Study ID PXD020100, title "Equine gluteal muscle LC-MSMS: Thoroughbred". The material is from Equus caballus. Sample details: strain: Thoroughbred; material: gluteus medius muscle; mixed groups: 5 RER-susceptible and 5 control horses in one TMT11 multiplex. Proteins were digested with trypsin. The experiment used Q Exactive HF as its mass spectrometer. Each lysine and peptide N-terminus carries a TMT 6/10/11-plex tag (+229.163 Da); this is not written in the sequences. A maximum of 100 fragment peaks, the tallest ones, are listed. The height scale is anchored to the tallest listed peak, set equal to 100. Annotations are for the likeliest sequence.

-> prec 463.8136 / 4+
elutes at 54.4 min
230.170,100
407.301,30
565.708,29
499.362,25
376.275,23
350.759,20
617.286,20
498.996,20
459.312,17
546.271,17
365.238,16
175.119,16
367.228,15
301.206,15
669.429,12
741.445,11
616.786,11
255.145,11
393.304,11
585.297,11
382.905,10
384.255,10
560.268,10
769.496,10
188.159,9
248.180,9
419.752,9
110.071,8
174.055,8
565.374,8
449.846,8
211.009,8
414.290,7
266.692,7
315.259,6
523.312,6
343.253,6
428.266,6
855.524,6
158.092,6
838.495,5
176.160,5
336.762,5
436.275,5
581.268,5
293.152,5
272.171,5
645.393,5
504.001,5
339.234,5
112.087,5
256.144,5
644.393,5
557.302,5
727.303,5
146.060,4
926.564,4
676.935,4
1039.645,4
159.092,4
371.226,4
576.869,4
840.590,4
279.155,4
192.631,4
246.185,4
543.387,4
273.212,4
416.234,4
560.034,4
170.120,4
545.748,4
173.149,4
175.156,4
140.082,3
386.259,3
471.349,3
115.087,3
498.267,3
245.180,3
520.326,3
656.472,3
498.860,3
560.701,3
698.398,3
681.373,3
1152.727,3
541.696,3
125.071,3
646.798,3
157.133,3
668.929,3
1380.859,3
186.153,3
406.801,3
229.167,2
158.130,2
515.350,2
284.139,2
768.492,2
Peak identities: 376.28 is y1 +K, 266.69 is y2(2+) +R, 855.52 is y5 +PPE, 428.27 is y5(2+), 926.56 is y6 +A, 1039.65 is y7 +I, 520.33 is y7(2+), 1152.73 is y8 +I, 576.87 is y8(2+), 504.00 is y9(3+) +K, 343.25 is b1 +I, 350.76 is b2(2+) +K, 407.30 is b3(2+) +I, 499.36 is b5(2+) +IA, 515.35 is y2-NH3, 644.39 is y3-NH3, 741.45 is y4-NH3, 371.23 is y4-NH3(2+), 838.50 is y5-NH3, 419.75 is y5-NH3(2+), 315.26 is a1, 459.31 is precursor-H2O(4+), 112.09 is immonium R-NH3, 230.17 is intact tag
Call: IKIIAPPERK
Chance of being right: 0.99
PTMs: only the fixed ones | Precursor mass error: -1.4 ppm | Intensity explained: 38% | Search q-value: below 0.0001 | Order not shown by the fragments: P6-E8